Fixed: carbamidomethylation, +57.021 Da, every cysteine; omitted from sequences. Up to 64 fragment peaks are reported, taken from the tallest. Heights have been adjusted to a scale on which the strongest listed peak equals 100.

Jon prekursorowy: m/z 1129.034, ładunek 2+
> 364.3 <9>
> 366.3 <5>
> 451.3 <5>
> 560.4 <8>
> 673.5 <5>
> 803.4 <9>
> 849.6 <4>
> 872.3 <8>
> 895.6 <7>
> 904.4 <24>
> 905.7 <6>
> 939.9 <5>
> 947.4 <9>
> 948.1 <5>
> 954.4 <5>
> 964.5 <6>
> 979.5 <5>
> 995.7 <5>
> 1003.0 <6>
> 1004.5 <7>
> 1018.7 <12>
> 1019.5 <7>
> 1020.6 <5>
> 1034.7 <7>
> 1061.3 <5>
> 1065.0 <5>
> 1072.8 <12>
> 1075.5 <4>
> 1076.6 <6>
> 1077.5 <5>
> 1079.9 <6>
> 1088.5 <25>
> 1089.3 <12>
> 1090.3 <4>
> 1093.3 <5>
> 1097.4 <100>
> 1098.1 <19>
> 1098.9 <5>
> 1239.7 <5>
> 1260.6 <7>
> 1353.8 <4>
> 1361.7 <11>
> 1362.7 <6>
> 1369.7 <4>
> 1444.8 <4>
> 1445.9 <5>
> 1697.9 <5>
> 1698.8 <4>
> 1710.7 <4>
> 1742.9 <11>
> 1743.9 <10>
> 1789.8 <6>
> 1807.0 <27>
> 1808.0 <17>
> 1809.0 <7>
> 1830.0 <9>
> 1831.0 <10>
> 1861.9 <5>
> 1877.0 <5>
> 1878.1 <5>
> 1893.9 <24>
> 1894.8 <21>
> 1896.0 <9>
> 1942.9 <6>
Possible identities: {"LHISPSNM[Oxidation]TNQNTNEYLEK[Label:13C(6)15N(2)]": "secure"}
Calculated mass: 2256.0572 Da; Matched intensity: 39%; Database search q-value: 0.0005; Protein: Histone deacetylase 1 (Hdac1, O09106); Stretches of unproven order: H2-I3, P5-M8, N10-Q11, N14-E15, Y16-K19
Assignments: 364.3: b3, 451.3: b4, 560.4: y4, 803.4: y6, 904.4: y7, 947.4: y16(2+), 979.5: b9-18, 1018.7: y8, 1019.5: y8 M+1, 1072.8: y18(2+), 1239.7: b11, 1260.6: y10, 1361.7: y11, 1362.7: y11 M+1, 1697.9: b15, 1698.8: b15 M+1, 1789.8: y15-17, 1807.0: y15, 1808.0: y15 M+1, 1877.0: y16-17, 1878.1: y16-17 M+1, 1893.9: y16, 1894.8: y16 M+1

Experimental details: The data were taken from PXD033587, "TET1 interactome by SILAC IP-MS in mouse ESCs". Sample origin: Mus musculus. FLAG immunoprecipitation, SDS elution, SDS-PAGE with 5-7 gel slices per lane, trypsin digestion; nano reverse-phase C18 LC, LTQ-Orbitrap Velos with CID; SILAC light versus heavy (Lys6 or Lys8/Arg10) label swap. Proteins were cut into peptides with trypsin. For these measurements the instrument was LTQ Orbitrap Velos and fragmentation was done by CID. Expect fragment mass errors of up to 0.5 m/z.